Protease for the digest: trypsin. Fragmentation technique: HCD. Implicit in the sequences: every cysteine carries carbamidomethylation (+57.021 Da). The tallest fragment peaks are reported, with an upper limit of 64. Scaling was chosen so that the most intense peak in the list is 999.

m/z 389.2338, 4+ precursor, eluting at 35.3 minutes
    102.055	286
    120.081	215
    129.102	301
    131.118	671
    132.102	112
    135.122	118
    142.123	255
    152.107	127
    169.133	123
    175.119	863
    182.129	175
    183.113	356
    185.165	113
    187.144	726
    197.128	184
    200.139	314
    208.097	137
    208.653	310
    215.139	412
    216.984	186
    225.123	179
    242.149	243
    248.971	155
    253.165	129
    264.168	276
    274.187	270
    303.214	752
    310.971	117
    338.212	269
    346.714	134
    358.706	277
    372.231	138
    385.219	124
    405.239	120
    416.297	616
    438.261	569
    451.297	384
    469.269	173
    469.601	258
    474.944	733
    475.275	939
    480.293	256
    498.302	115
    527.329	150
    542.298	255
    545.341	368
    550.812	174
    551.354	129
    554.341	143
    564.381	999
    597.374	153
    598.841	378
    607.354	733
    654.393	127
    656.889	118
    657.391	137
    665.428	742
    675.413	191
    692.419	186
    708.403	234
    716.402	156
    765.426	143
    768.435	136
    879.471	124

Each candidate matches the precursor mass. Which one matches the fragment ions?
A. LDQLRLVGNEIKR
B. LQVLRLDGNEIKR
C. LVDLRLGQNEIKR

B, i.e. LQVLRLDGNEIKR.

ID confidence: 0.99
Fragment assignments: 175.119 y1, 303.214 y2, 607.354 y10++, 416.297 y3, 438.261 y11+++, 598.841 y10-NH3++, 545.341 y4, 200.139 y3-NH3++, 208.653 y3++, 102.055 imm E, 358.706 y6++, 264.168 y4-H2O++, 542.298 y9-NH3++, 242.149 b2, 225.123 b2-NH3, 550.812 y9++, 716.402 y6, 527.329 y4-H2O, 657.391 y11++ 13C, 385.219 int RLD, 405.239 y10+++, 656.889 y11++, 498.302 int LRLD